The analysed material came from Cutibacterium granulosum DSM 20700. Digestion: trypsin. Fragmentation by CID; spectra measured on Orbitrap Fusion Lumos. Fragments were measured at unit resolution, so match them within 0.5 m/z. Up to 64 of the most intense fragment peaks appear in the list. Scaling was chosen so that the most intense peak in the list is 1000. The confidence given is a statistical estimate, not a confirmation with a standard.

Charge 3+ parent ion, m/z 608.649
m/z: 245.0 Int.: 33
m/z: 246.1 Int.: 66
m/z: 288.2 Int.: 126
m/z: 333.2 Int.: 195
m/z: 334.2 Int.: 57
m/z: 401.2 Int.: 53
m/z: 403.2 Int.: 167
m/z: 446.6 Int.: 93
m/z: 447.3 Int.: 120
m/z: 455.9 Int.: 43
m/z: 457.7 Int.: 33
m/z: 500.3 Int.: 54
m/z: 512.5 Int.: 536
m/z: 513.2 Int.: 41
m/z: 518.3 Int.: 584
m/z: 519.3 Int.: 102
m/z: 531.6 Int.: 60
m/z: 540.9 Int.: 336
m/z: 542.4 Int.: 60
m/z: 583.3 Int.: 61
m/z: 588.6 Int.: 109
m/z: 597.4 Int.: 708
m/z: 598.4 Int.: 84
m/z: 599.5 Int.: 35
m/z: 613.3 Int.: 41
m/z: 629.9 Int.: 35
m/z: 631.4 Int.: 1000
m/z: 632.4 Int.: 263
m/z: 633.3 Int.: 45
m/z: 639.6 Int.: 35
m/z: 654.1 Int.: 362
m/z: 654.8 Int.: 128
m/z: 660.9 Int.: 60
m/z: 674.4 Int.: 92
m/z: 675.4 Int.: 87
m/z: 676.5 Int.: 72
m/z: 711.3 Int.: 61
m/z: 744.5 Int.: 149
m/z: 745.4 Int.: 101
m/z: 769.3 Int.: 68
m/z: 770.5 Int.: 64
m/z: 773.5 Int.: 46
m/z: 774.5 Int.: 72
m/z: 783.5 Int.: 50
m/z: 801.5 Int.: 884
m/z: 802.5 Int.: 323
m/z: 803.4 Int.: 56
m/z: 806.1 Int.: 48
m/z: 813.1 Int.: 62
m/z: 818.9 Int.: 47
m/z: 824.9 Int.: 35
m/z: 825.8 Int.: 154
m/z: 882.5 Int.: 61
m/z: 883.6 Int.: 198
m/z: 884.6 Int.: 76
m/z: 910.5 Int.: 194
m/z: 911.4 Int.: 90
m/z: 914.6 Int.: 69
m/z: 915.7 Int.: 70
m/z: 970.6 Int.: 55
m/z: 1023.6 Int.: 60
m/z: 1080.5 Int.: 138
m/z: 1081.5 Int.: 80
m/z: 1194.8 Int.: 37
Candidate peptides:
1. RFGDAESFLGIIDDIR - 99%
Formula: C81H126N22O26
Theoretical neutral mass: 1822.9214 Da
Share of listed intensity explained: 73%
Bonds covered: 8 of 15
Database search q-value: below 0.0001
Species: Cutibacterium granulosum
Peak assignments: y2 (288.2); a3 (333.2); y7++ (401.2); y3 (403.2); b8++ (455.9); y8++ (457.7); y4-H2O (500.3); b9++ (512.5); y4 (518.3); y4 iso1 (519.3); b10++ (540.9); b11-H2O++ (588.6); b11++ (597.4); y5-H2O (613.3); y5 (631.4); y5 iso1 (632.4); y11++ (639.6); b12++ (654.1); y6 (744.5); y7-H2O (783.5); y7 (801.5); y7 iso1 (802.5); b8 (910.5); b8 iso1 (911.4); y8 (914.6); b9 (1023.6); b10 (1080.5); b10 iso1 (1081.5)